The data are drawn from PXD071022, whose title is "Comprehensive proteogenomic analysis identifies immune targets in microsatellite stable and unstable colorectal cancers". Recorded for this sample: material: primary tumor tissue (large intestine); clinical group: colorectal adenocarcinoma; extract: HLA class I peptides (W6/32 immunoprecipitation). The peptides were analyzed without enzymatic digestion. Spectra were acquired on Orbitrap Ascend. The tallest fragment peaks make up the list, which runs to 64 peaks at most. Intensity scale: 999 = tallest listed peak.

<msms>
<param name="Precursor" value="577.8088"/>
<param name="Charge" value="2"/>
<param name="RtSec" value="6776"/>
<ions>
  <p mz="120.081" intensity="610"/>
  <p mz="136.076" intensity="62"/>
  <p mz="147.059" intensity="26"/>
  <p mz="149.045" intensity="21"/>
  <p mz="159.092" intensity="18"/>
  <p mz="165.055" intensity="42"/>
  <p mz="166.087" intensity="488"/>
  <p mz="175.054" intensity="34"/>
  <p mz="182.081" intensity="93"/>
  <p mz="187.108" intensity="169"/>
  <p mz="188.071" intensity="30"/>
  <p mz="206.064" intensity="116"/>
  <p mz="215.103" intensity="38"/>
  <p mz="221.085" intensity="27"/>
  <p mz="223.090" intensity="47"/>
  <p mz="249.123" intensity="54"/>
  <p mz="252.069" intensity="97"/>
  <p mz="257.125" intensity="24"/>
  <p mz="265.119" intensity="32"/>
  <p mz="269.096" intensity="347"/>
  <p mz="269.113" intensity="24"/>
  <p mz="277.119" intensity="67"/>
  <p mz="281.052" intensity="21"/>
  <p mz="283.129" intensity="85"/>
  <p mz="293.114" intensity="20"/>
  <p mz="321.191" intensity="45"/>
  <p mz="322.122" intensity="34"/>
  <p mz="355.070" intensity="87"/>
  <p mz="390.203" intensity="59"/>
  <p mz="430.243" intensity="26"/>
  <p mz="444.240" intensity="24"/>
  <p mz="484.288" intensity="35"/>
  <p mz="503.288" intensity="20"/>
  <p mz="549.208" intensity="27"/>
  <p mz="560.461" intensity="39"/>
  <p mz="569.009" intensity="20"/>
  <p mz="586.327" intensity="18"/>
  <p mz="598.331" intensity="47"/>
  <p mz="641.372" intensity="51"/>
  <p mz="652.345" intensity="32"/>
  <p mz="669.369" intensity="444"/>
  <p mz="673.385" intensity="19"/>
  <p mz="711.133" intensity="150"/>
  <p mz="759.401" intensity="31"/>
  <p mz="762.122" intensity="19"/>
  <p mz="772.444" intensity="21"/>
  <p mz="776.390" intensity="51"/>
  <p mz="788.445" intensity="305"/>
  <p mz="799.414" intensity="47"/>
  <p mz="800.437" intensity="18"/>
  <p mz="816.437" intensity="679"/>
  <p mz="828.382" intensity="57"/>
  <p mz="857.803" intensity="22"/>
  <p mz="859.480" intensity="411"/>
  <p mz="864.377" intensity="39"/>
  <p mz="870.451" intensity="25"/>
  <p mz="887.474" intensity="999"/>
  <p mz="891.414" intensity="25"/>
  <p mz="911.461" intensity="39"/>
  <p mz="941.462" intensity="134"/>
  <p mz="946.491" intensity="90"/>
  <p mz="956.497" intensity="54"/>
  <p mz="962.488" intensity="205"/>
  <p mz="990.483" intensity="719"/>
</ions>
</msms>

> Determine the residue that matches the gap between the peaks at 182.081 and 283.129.
Between the peaks lies a gap of 101.048, matching threonine (T), for which the residue mass is 101.048.

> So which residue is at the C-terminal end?
The residue is tyrosine (Y).

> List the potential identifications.
FELLQQITY
Match probability: 98%

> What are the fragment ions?
imm F = 120.08; imm Y = 136.08; y1 = 182.08; a2 = 249.12; y2-H2O = 265.12; b2 = 277.12; y2 = 283.13; b3 = 390.20; b4 = 503.29; b6 = 759.40
Probable second peptide in the scan: DVIRNAFACF (2+), giving y1 = 166.09; b2 = 215.10; y2 = 269.10; b4 = 484.29; b5 = 598.33; b6 = 669.37; b7 = 816.44; y7 = 828.38; b8 = 887.47; y8 = 941.46; b9 = 990.48